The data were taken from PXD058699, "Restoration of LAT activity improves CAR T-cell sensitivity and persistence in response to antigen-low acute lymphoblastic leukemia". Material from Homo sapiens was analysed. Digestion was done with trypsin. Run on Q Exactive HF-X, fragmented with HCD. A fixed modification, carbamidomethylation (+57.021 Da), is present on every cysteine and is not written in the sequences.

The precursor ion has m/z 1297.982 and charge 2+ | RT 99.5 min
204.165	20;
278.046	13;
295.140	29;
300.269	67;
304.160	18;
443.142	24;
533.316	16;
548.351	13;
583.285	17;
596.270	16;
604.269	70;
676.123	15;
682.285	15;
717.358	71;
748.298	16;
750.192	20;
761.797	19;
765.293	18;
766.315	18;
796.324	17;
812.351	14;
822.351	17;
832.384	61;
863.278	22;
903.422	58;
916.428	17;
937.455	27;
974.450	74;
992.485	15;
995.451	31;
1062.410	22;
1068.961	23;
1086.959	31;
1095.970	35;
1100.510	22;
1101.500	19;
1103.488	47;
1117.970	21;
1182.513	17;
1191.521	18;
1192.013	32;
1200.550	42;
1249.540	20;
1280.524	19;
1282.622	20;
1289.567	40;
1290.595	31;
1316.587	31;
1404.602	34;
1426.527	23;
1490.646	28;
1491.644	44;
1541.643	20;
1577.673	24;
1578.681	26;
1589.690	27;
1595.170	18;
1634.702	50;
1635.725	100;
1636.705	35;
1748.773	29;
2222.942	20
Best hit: S[Phospho]AS[Phospho]PDDDLGSSNWEAADLGNEER
Probability correct: 99%
Modified residues: phosphorylation on S1 and phosphorylation on S3; Calculated monoisotopic mass: 2593.9483 Da; Intensity explained: 39%; Bond coverage: 11 of 22; Organism: Homo sapiens
Marked peaks:
304.160: y2
443.142: internal-PDDD
604.269: y5
717.358: y6
750.192: b7-H3PO4
832.384: y7
863.278: b8-H3PO4
903.422: y8
974.450: y9
1086.959: y20-NH3++
1103.488: y10
1289.567: y11
1490.646: y13
1491.644: y13 isotope
1577.673: y14
1578.681: y14 isotope
1634.702: y15